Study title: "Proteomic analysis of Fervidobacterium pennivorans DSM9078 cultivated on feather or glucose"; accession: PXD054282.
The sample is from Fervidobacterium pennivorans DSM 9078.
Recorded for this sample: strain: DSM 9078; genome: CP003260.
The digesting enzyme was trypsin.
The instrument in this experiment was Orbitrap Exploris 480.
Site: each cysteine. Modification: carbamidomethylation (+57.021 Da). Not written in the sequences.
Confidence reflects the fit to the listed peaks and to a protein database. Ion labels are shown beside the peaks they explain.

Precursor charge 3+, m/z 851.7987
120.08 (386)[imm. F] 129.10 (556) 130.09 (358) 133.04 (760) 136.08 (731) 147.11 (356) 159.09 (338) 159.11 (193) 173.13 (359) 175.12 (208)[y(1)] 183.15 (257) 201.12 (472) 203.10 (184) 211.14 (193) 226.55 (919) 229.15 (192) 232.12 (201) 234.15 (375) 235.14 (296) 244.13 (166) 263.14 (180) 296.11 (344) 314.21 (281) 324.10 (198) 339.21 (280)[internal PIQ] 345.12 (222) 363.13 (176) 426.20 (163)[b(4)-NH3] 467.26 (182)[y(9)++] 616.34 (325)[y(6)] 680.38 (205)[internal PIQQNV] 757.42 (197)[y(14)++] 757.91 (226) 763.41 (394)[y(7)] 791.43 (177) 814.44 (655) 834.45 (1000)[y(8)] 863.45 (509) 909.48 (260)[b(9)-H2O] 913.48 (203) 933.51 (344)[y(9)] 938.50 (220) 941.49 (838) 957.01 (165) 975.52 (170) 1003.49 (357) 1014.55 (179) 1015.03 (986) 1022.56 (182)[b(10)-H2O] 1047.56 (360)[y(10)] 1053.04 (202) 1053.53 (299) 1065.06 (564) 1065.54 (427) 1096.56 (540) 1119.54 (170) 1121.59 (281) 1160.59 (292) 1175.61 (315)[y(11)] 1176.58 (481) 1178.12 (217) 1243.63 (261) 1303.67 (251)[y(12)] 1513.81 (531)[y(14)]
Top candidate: QVQSLAQATIPIQQNVAFGAIAER, 90%
Theoretical neutral mass: 2552.3711 Da
Mass error: +1.2 ppm
Intensity explained: 25%
Backbone bonds with an ion: 9 of 23
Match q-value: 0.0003
Order taken from the database: Q1-I10, P11-I12, G19-E23